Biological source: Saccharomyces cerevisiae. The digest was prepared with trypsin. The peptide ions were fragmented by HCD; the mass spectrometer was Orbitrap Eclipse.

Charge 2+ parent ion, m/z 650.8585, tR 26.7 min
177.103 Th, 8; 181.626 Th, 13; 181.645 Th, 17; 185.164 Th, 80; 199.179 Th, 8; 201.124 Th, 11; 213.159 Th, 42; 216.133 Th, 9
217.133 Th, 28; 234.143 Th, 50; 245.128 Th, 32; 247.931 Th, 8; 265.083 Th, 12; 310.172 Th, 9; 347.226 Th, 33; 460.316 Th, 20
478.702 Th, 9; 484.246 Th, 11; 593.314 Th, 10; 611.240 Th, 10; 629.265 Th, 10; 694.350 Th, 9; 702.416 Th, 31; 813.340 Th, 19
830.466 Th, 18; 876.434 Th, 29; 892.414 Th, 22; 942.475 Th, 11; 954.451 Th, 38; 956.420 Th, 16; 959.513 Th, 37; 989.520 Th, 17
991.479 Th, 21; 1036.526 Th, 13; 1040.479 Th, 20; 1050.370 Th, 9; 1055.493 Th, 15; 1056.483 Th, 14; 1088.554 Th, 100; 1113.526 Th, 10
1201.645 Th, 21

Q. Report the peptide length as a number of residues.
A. Peptide length = 11 residues.

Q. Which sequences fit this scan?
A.
  VLEEQNQLLSK, probability 99%

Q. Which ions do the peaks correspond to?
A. a(2) = 185.164, LS internal = 201.124, b(2) = 213.159, y(2)-H2O = 216.133, y(2) = 234.143, y(3) = 347.226, y(4) = 460.316, QNQL internal = 484.246, y(6) = 702.416, y(7) = 830.466, y(8)-NH3 = 942.475, y(8) = 959.513, y(9) = 1088.554, y(10) = 1201.645

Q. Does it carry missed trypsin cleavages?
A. Zero.

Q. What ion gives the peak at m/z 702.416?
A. The peak at m/z 702.416 is the ion y(6), which here means the last 6 residues (NQLLSK), charge 1+.